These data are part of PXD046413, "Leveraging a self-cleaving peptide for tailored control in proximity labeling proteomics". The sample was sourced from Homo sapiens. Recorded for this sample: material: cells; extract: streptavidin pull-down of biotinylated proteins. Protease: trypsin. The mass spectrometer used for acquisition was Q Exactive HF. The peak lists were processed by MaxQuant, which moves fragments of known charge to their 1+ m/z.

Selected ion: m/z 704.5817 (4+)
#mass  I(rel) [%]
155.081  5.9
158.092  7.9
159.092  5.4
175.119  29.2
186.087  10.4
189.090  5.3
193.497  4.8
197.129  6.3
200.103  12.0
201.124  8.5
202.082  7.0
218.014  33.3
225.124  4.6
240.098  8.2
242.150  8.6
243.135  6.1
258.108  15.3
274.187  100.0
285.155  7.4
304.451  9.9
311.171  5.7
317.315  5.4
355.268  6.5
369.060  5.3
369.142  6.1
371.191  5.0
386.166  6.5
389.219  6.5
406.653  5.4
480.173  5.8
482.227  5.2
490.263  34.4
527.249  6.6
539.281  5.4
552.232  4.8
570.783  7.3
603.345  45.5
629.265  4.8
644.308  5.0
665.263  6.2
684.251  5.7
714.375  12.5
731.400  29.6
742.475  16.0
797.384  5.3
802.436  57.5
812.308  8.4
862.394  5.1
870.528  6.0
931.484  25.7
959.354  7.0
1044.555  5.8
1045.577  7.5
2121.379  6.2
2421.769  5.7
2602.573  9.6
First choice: YC[+119.0041]GQLQM[+15.9949]IQEQISNLEAQITDVR (40%)
Peak annotations:
158.092	y1-NH3
175.119	y1
186.087	internal GQ
200.103	internal AQ
201.124	internal IS
202.082	internal SN
225.124	internal LE-H2O
240.098	internal QE-H2O
242.150	internal QL
243.135	internal LE
258.108	internal QE
274.187	y2
371.191	internal IQE
386.166	internal QEQ
389.219	y3
490.263	y4
603.345	y5
684.251	b5
714.375	y6-NH3
731.400	y6
802.436	y7
812.308	b6
931.484	y8
959.354	b7
1044.555	y9